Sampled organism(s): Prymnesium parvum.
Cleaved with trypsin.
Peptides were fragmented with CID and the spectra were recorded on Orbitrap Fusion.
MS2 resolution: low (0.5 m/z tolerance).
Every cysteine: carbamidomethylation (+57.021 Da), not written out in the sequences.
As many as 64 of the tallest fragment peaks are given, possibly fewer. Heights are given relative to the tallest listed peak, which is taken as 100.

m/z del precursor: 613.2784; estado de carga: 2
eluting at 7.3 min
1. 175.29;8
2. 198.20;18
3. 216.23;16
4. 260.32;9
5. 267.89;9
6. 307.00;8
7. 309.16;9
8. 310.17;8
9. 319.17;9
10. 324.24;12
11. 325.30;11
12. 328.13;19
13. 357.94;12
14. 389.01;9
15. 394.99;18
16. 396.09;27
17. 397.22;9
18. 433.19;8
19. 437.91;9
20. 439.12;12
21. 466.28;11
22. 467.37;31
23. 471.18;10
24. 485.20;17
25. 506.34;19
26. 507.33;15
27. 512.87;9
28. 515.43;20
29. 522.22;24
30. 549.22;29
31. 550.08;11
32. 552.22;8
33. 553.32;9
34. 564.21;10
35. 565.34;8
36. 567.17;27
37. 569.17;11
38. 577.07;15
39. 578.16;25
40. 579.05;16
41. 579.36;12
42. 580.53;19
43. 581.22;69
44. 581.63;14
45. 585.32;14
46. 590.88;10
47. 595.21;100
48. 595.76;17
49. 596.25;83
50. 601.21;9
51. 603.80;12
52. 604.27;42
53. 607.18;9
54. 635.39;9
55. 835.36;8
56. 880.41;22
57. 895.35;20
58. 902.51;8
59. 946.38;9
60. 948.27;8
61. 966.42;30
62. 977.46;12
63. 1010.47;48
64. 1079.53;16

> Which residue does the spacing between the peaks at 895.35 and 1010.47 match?
Measured gap 115.12 versus residue mass 115.03: a match to aspartate (D).

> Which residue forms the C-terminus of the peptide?
Residue: lysine (K).

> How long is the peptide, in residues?
Length: 10 residues.

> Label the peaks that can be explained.
b(2)-H2O at 198.20, b(2) at 216.23, y(2) at 260.32, y(4) at 549.22, y(4) isotope at 550.08, parent-H2O++ at 604.27, y(7) at 895.35, b(8)-H2O at 948.27, b(8) at 966.42, y(8) at 1010.47, b(9) at 1079.53

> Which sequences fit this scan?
{"SKDAQM[Oxidation]CELK": "99%"}